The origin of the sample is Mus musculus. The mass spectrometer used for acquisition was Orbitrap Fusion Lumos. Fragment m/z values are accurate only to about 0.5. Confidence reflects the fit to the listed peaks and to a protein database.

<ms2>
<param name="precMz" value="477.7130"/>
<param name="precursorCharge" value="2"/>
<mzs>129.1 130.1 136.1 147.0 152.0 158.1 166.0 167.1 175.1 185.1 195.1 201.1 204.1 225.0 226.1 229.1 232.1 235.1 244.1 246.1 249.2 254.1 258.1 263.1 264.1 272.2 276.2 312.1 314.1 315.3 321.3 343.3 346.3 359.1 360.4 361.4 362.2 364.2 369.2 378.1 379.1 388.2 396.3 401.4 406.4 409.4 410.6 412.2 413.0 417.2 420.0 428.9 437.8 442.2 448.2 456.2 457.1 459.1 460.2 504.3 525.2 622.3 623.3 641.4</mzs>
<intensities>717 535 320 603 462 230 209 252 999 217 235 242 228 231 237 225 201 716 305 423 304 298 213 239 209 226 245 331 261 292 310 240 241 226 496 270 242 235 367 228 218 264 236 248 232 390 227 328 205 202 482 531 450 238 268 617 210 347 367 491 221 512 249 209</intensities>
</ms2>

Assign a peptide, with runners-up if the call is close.
HPPS[Phospho]PPSR
Confidence in the match: 0.99

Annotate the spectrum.
y1-NH3 (158.1); y1 (175.1); b2 (235.1); b3-H2O (314.1); y3 (359.1); y7^2+ (409.4); parent-H3PO4^2+ (428.9); y4 (456.2); y4 iso1 (457.1); y5-H3PO4 (525.2); y6-H3PO4 (622.3)

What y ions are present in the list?
y1, y3, y4 and y7.

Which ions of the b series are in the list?
b2.

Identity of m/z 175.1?
The ion observed at m/z 175.1 is y1. It represents the last residue (R), charge 1+.

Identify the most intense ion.
m/z 175.1, ion y1, the last residue (R), charge 1+.